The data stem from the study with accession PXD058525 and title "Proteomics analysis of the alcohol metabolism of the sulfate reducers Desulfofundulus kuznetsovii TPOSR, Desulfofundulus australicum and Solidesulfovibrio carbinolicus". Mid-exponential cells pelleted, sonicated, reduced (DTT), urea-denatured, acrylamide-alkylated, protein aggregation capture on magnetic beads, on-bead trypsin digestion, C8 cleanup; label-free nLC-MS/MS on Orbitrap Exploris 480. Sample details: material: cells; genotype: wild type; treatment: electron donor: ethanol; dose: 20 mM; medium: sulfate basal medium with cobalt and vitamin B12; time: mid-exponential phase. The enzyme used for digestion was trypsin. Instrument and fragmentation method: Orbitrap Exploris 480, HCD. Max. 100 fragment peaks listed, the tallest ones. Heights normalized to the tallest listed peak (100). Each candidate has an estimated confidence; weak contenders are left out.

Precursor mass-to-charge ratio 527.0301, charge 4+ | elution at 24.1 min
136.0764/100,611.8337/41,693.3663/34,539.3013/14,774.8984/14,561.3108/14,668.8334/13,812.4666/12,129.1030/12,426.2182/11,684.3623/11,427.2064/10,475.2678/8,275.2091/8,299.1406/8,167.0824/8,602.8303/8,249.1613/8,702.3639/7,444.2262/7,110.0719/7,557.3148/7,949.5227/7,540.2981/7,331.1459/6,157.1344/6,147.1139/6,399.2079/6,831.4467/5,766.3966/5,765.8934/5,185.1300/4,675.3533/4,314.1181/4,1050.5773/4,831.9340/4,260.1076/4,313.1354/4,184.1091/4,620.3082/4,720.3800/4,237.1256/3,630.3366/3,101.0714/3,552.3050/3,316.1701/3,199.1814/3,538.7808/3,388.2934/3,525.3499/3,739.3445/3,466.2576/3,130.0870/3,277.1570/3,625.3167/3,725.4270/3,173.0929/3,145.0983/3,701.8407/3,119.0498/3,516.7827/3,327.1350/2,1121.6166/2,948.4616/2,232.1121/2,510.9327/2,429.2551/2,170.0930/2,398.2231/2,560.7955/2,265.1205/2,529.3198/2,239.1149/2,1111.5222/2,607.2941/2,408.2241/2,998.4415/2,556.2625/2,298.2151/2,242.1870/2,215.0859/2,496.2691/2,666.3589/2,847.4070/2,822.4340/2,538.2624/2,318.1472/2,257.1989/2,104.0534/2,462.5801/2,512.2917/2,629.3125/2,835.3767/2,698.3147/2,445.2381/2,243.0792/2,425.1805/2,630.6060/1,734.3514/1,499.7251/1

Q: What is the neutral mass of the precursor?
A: M = (m/z − 1.00728) × 4 = 2104.091 Da.

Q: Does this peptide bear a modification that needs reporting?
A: No, none.

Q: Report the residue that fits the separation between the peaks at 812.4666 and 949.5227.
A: The separation is 137.0561, consistent with histidine (H) at residue mass 137.0589.

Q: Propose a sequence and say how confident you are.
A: QMALLYYTATHSAEHLKK 0.99

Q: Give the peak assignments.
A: 101.0714 a1, 104.0534 imm(M), 110.0719 imm(H), 129.1030 y1-H2O, 130.0870 y1-NH3, 136.0764 imm(Y), 145.0983 internal TA-CO, 147.1139 y1, 157.1344 internal AL-CO, 173.0929 internal TA, 185.1300 internal AL, 232.1121 a2, 237.1256 internal YT-CO, 239.1149 internal TH, 242.1870 internal LK, 243.0792 b2-NH3, 249.1613 internal LY-CO, 257.1989 y2-H2O, 260.1076 b2, 265.1205 internal YT, 275.2091 y2, 277.1570 internal LY, 298.2151 internal ALL, 299.1406 internal YY-CO, 313.1354 b3-H2O, 314.1181 b3-NH3, 316.1701 internal MAL, 327.1350 internal YY, 331.1459 b3, 388.2934 y3, 398.2231 y7-NH3^2+, 408.2241 y11^3+, 425.1805 internal HSAE, 426.2182 b4-H2O, 427.2064 b4-NH3, 429.2551 internal MALL, 444.2262 b4, 462.5801 y12^3+, 466.2576 y8-H2O^2+, 475.2678 y8^2+, 516.7827 y9-H2O^2+, 525.3499 y4, 529.3198 a5, 539.3013 b5-H2O, 552.3050 y10-H2O^2+, 557.3148 b5, 561.3108 y10^2+, 602.8303 y11-H2O^2+, 611.8337 y11^2+, 684.3623 y12-H2O^2+, 693.3663 y12^2+, 702.3639 b6-H2O, 720.3800 b6, 725.4270 y6, 765.8934 y13-H2O^2+, 766.3966 y13-H2O^2+ isotope, 774.8984 y13^2+, 812.4666 y7, 822.4340 y14-H2O^2+, 831.4467 y14^2+, 949.5227 y8, 1050.5773 y9, 1121.6166 y10

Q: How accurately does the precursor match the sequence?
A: Against the calculated m/z of 527.0267, the error is +6.5 ppm.

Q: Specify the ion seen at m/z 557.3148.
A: m/z 557.3148 is labelled b5, which refers to the first 5 residues (QMALL), charge 1+.

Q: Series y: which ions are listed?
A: y1, y2, y3, y4, y6, y7, y8, y9, y10, y11, y12, y13 and y14.

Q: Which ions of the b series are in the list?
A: b2, b3, b4, b5 and b6.